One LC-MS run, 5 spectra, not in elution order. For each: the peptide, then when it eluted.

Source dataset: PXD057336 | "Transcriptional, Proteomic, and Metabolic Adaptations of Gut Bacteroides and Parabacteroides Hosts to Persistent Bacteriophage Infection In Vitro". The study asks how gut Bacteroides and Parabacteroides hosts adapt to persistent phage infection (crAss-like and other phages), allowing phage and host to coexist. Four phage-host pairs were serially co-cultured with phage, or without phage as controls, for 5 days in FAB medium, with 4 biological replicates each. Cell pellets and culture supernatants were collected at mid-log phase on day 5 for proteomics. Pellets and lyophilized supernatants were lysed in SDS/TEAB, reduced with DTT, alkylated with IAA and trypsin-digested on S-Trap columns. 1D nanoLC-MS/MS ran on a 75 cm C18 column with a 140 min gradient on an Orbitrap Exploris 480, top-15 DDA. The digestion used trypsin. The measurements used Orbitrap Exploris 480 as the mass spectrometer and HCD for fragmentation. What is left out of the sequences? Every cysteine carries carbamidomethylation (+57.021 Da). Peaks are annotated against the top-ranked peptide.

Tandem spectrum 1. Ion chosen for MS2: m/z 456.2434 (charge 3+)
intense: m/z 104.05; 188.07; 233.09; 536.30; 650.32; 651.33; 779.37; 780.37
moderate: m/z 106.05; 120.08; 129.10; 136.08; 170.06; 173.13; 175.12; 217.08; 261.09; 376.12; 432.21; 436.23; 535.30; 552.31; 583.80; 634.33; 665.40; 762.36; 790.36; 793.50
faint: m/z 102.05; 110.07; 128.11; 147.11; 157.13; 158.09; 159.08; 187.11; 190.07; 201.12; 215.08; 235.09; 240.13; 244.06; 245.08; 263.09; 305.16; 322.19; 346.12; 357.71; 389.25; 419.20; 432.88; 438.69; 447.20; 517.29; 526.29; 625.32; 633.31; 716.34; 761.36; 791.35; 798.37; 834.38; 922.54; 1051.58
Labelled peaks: 102.05 [imm(E)], 136.08 [imm(Y)], 158.09 [y1-NH3], 173.13 [a2], 175.12 [y1], 201.12 [b2], 389.25 [y3], 517.29 [y8-H2O 2+], 526.29 [y8 2+], 552.31 [y4], 583.80 [y9 2+], 625.32 [y10-H2O 2+], 634.33 [y10 2+], 665.40 [y5], 793.50 [y6], 922.54 [y7], 1051.58 [y8]
Putative peptide: VTDEEKIYTIR (prob. 99%)
Probable second peptide in the scan: MEDVNFR/2 at m/z 455.71, with 261.09 [b2], 322.19 [y2], 376.12 [b3], 436.23 [y3], 535.30 [y4], 650.32 [y5], 779.37 [y6]
RT (min): 48.0

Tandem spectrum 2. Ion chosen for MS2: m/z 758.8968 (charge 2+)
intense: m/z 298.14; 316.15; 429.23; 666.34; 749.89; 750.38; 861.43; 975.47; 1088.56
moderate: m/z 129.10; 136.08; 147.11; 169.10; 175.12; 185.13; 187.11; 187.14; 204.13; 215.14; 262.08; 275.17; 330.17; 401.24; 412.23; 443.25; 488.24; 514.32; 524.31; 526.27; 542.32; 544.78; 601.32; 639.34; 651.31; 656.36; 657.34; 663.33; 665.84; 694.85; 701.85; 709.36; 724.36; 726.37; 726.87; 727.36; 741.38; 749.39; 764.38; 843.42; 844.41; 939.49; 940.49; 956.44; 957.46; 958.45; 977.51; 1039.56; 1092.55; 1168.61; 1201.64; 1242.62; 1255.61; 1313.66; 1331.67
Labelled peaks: 129.10 [y1-H2O], 147.11 [y1], 169.10 [b2-H2O], 187.11 [b2], 204.13 [y2], 275.17 [y3], 298.14 [b3-H2O], 316.15 [b3], 330.17 [internal SEL], 401.24 [a4], 412.23 [y4], 429.23 [b4], 443.25 [internal SELL], 488.24 [y9 2+], 514.32 [a5], 524.31 [b5-H2O], 526.27 [y5], 542.32 [b5], 544.78 [y10 2+], 601.32 [y11 2+], 639.34 [b6-NH3], 656.36 [b6], 657.34 [b12 2+], 663.33 [y6], 665.84 [y12 2+], 709.36 [y13 2+], 749.89 [precursor-H2O 2+], 750.38 [precursor-NH3 2+], 764.38 [y7], 843.42 [y8-H2O], 844.41 [y8-NH3], 861.43 [y8], 957.46 [y9-H2O], 958.45 [y9-NH3], 975.47 [y9], 1088.56 [y10], 1201.64 [y11], 1242.62 [b11], 1313.66 [b12]
Putative peptide: VSELLNPTHNHAGK (prob. 99%)
RT (min): 38.4

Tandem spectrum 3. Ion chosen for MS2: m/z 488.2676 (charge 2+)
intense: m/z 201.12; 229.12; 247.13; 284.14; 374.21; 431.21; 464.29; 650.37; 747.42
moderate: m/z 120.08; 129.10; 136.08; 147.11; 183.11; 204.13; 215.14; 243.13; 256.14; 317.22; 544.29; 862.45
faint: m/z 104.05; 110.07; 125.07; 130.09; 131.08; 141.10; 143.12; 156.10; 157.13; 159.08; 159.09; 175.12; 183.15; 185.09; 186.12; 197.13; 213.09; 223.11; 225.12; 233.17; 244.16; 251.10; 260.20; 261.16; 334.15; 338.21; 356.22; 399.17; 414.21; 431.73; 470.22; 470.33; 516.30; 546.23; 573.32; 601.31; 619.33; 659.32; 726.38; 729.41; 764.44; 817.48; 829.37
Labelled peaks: 120.08 [imm(F)], 129.10 [y1-H2O], 130.09 [y1-NH3], 147.11 [y1], 159.09 [imm(W)], 185.09 [internal DP-CO], 186.12 [y2-H2O], 201.12 [a2], 204.13 [y2], 213.09 [internal DP], 229.12 [b2], 233.17 [internal FL-CO], 256.14 [internal PW-CO], 261.16 [internal FL], 284.14 [internal PW], 317.22 [y3], 334.15 [internal WF], 374.21 [y6 2+], 399.17 [internal DPW], 431.21 [internal PWF], 431.73 [y7 2+], 464.29 [y4], 544.29 [internal PWFL], 601.31 [internal PWFLG], 650.37 [y5], 659.32 [b5], 747.42 [y6], 862.45 [y7]
Putative peptide: IDPWFLGK (prob. 99%)
RT (min): 85.3

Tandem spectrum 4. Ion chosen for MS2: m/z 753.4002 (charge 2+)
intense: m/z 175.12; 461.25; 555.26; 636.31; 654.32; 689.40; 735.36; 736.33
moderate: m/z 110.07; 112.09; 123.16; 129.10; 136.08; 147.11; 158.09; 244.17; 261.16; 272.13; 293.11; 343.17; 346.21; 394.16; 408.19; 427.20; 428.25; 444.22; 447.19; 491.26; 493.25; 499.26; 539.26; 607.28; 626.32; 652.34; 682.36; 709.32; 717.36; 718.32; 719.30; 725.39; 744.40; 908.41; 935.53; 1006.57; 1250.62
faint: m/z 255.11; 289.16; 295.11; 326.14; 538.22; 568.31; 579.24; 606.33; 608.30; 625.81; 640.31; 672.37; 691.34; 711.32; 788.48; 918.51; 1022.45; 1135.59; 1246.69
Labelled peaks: 112.09 [imm(R-NH3)], 158.09 [y1-NH3], 175.12 [y1], 272.13 [y2-H2O], 568.31 [y9 2+], 625.81 [y10 2+], 682.36 [y11 2+], 744.40 [precursor-H2O 2+], 788.48 [y6], 918.51 [y7-NH3], 935.53 [y7], 1006.57 [y8], 1135.59 [y9], 1250.62 [y10]
Putative peptide: AALDEAFEIKKDR (prob. 99%)
RT (min): 51.0

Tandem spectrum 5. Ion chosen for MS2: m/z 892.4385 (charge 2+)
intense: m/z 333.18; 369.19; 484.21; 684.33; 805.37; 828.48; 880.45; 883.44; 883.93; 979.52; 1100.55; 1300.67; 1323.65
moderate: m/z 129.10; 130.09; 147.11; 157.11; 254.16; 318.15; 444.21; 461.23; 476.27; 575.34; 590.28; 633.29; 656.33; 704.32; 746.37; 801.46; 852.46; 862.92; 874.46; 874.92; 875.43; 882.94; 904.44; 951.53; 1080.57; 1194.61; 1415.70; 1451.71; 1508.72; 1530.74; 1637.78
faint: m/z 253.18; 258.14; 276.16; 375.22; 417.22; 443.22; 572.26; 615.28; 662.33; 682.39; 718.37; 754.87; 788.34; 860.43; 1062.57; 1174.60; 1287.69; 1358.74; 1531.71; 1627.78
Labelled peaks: 129.10 [y1-H2O], 130.09 [y1-NH3], 147.11 [y1], 254.16 [b2], 258.14 [y2-H2O], 276.16 [y2], 333.18 [y3], 369.19 [b3], 443.22 [y4-H2O], 444.21 [y4-NH3], 461.23 [y4], 484.21 [b4], 572.26 [y5-H2O], 590.28 [y5], 656.33 [a6], 662.33 [b12 2+], 684.33 [b6], 704.32 [y6], 754.87 [b14 2+], 788.34 [y7-NH3], 805.37 [y7], 852.46 [a8], 880.45 [b8], 883.44 [precursor-H2O 2+], 883.93 [precursor-NH3 2+], 904.44 [y8], 951.53 [a9], 979.52 [b9], 1080.57 [b10], 1100.55 [y10], 1194.61 [b11], 1300.67 [y12], 1323.65 [b12], 1415.70 [y13], 1451.71 [b13], 1508.72 [b14], 1530.74 [y14], 1627.78 [y15], 1637.78 [b15]
Putative peptide: RPDDSLPVVTNEQGEK (prob. 90%)
RT (min): 48.6